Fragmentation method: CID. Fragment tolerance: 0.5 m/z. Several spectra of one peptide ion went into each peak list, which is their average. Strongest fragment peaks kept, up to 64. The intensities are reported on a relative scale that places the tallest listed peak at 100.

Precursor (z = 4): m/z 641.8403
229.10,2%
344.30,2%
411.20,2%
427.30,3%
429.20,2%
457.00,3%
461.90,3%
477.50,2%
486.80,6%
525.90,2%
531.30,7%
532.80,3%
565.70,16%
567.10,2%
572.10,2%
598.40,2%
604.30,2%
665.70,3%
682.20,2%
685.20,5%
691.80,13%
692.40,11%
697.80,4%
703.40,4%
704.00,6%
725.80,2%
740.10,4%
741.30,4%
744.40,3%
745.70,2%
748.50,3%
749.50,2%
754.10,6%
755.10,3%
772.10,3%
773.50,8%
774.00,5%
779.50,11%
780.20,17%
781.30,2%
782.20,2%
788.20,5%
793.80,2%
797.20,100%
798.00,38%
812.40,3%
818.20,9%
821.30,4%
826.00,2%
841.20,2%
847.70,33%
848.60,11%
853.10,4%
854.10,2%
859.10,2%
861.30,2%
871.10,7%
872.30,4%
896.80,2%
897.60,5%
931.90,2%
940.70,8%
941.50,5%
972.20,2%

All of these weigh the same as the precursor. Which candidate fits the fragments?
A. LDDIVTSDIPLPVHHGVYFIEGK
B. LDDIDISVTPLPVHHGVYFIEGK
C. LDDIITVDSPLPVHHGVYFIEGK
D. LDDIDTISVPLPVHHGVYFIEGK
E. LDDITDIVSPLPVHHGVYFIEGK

LDDIDISVTPLPVHHGVYFIEGK, choice B.

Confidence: 0.99
Peaks accounted for:
m/z 229.10: b2+
m/z 565.70: y15+++
m/z 685.20: b6+
m/z 691.80: y12++
m/z 748.50: y13++
m/z 779.50: y21+++
m/z 797.20: y14++
m/z 818.20: b15-H2O++ or y22+++
m/z 847.70: y15++
m/z 940.70: y17++